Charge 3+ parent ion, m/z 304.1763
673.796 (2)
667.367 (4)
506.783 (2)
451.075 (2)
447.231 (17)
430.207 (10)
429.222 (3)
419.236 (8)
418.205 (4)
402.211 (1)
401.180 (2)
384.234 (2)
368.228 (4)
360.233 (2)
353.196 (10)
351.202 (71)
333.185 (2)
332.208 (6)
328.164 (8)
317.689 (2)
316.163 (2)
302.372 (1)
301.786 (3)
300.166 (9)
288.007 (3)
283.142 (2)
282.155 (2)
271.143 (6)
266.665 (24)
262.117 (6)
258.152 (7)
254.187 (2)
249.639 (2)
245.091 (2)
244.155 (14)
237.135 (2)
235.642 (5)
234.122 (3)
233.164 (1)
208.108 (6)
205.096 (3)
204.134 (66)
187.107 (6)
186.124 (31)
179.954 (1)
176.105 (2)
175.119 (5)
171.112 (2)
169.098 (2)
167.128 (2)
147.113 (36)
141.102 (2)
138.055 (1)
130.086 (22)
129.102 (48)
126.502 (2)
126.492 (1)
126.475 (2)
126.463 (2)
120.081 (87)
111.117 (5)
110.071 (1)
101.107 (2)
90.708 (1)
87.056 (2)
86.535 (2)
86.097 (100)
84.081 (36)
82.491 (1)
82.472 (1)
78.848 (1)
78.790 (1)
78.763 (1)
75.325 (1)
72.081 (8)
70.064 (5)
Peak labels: 147.113 is y1; 204.134 is y2; 351.202 is y3; 176.105 is y3²⁺; 186.124 is b2; 300.166 is b3; 447.231 is b4; 129.102 is y1-H2O; 130.086 is y1-NH3; 187.107 is y2-NH3; 169.098 is b2-NH3; 282.155 is b3-H2O; 283.142 is b3-NH3; 429.222 is b4-H2O; 430.207 is b4-NH3; 419.236 is a4; 205.096 is int FG; 234.122 is int NF-CO; 262.117 is int NF; 84.081 is immonium K-NH3; 86.097 is immonium L/I; 87.056 is immonium N; 101.107 is immonium K; 120.081 is immonium F
Rank 1: GKNFLFGK
How sure: high
Could also be: none in contention
Chemical formula: C44H67N11O10 | Error: -0.2 ppm | From protein: PAR32 protein (SMACR_04823, A0A8S8ZR96) | Organism: Sordaria macrospora

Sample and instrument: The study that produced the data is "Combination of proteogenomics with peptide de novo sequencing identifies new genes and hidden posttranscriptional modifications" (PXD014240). Organism: Sordaria macrospora. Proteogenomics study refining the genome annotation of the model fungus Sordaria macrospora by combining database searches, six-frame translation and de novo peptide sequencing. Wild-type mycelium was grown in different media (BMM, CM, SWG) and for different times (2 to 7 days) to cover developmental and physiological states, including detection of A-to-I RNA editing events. The sample: strain: R19027 (wild type); genotype: wild type; genome: PRJNA391581; material: mycelium; time: 7 days; medium: BMM liquid medium; method: trypsin digestion, pH 8. The proteins underwent trypsin digestion.